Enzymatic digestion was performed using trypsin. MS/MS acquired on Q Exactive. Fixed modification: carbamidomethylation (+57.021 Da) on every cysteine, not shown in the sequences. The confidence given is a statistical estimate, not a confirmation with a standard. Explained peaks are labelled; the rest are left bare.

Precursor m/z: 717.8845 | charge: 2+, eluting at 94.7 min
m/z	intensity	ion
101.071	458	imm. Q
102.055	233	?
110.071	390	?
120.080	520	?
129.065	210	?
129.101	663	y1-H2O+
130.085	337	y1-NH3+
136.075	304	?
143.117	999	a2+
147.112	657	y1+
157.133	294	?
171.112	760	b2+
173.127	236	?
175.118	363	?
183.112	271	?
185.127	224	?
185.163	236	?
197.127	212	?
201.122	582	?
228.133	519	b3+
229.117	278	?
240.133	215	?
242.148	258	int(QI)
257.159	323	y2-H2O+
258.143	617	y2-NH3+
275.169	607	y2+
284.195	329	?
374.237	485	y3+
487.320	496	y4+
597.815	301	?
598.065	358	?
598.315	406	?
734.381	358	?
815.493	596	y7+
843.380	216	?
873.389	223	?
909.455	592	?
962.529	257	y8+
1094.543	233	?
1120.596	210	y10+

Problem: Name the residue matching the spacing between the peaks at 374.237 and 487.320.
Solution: Here the gap is 113.083, a match for leucine or isoleucine (L/I) with its residue mass of 113.084.

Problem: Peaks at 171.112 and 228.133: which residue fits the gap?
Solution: Observed 57.021, residue mass 57.021, matched to glycine (G).

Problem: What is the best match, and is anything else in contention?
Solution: GLGSSAM[Oxidation]SQILVQK, probability 0.99